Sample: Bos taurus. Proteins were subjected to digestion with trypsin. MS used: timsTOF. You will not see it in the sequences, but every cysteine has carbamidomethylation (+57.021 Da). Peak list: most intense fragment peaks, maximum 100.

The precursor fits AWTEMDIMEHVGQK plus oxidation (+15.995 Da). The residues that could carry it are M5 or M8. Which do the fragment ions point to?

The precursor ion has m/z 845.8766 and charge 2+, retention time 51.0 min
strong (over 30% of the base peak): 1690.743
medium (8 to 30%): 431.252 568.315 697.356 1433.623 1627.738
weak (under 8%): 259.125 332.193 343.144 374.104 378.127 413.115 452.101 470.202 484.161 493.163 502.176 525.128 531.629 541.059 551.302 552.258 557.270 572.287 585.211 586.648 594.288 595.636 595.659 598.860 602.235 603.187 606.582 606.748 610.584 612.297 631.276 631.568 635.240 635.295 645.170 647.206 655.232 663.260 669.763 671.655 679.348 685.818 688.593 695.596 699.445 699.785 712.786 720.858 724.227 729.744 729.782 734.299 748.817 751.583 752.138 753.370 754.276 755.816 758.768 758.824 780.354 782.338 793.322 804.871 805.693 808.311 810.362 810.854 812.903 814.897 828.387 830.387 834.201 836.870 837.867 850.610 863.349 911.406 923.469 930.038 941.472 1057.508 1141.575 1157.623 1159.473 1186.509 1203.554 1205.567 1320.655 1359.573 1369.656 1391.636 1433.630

Site: M5. Peptide: AWTEM[+15.9949]DIMEHVGQK. Supporting ion data: b5 at 635.240, y7 at 828.387 and y8 at 941.472. Fit: M5, not M8.

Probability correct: 99%
Marked peaks:
m/z 332.193: y3
m/z 431.252: y4
m/z 470.202: b4-H2O
m/z 551.302: y5-NH3
m/z 568.315: y5
m/z 635.240: b5
m/z 679.348: y6-H2O
m/z 697.356: y6
m/z 699.785: b12-H2O(2+)
m/z 810.362: y13(2+)
m/z 828.387: y7
m/z 836.870: parent-H2O(2+)
m/z 863.349: b7
m/z 923.469: y8-H2O
m/z 941.472: y8
m/z 1186.509: y10-NH3
m/z 1203.554: y10
m/z 1359.573: b11
m/z 1433.630: y12
m/z 1690.743: parent